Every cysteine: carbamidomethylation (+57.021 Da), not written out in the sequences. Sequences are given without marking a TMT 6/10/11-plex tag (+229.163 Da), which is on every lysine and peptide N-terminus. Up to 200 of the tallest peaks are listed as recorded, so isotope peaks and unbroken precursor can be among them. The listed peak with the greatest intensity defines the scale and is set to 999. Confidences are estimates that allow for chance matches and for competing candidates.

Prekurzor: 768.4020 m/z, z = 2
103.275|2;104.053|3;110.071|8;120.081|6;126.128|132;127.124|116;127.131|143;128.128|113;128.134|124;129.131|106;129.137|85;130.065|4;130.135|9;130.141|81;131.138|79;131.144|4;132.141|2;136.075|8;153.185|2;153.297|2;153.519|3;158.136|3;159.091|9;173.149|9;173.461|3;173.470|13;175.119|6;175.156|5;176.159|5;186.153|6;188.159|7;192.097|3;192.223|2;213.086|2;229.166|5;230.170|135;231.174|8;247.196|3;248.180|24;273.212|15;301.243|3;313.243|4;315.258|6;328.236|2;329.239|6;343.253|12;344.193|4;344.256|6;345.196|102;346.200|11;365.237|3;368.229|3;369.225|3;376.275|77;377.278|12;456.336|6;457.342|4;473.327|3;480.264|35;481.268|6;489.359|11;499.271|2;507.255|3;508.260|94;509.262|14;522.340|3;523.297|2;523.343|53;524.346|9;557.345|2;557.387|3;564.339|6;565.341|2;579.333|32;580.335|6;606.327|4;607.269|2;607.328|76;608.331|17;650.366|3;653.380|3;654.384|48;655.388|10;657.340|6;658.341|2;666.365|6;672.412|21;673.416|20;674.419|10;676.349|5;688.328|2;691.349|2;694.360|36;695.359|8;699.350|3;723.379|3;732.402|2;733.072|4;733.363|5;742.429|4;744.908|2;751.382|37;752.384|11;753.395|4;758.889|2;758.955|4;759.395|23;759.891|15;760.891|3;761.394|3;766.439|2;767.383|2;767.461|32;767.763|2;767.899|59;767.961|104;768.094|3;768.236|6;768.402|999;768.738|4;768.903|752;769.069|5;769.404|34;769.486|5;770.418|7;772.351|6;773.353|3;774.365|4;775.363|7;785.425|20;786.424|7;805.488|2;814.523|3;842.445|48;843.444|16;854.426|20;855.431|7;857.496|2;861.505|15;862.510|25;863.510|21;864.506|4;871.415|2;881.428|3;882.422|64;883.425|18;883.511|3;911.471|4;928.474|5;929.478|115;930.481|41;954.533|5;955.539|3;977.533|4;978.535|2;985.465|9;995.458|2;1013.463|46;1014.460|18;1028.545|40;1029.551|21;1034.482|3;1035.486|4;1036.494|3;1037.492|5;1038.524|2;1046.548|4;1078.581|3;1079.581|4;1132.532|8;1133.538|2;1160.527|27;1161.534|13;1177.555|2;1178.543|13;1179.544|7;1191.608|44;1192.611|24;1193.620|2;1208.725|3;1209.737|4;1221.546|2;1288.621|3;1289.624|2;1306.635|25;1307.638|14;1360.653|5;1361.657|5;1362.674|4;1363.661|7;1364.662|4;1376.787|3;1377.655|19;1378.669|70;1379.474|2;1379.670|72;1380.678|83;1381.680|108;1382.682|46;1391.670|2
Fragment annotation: 104.053 is M immonium, 120.081 is F immonium, 126.128 is tag reporter, 127.124 is tag reporter, 127.131 is tag reporter, 128.128 is tag reporter, 128.134 is tag reporter, 129.131 is tag reporter, 129.137 is tag reporter, 130.135 is tag reporter, 130.141 is tag reporter, 131.138 is tag reporter, 131.144 is tag reporter, 132.141 is tag reporter M+1, 136.075 is Y immonium, 230.170 is cleaved tag, 231.174 is cleaved tag M+1, 345.196 is b1, 346.200 is b1 M+1, 376.275 is y1, 377.278 is y1 M+1, 480.264 is a2, 481.268 is a2 M+1, 508.260 is b2, 509.262 is b2 M+1, 523.343 is y2, 524.346 is y2 M+1, 579.333 is a3, 580.335 is a3 M+1, 607.328 is b3, 608.331 is b3 M+1, 654.384 is y3, 655.388 is y3 M+1, 666.365 is a4, 676.349 is b4-H2O, 694.360 is b4, 695.359 is b4 M+1, 751.382 is b5, 752.384 is b5 M+1, 759.395 is precursor-H2O 2+, 759.891 is precursor-H2O 2+ M+1, 768.402 is precursor 2+, 768.903 is precursor 2+ M+1, 769.404 is precursor 2+ M+2, 785.425 is y4, 786.424 is y4 M+1, 842.445 is y5, 843.444 is y5 M+1, 854.426 is a6, 855.431 is a6 M+1, 882.422 is b6, 883.425 is b6 M+1, 911.471 is y6-H2O, 929.478 is y6, 930.481 is y6 M+1, 985.465 is a7, 995.458 is b7-H2O, 1013.463 is b7, 1014.460 is b7 M+1, 1028.545 is y7, 1029.551 is y7 M+1, 1132.532 is a8, 1133.538 is a8 M+1, 1160.527 is b8, 1161.534 is b8 M+1, 1191.608 is y8, 1192.611 is y8 M+1, 1193.620 is y8 M+2
Possible identities:
1. DYVSGMMFK - 0.99
Modified residues: only the fixed ones | Matched intensity: 78% | Bonds covered: 8 of 8 | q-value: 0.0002 | Source protein: fumarate reductase (NADH) (CTHT_0054940, G0SBV6) | Position in protein: 294-302 | Protein's organism: Chaetomium thermophilum | Order not shown by the fragments: none

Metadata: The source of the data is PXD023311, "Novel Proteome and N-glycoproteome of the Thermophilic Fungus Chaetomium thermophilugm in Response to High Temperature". Sample: Thermochaetoides thermophila. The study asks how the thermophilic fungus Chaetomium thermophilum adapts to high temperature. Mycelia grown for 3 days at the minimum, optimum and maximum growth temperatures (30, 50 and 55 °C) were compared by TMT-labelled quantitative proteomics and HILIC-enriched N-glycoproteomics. Recorded for this sample: strain: CGMCC 3.17990; material: mycelium; medium: CCM medium; time: 3 days growth; temperature: 30, 50 and 55 °C mixed in one TMT set; fraction: 15. Proteolytic enzyme: trypsin. Peptides were fragmented with HCD and the spectra were recorded on Q Exactive Plus.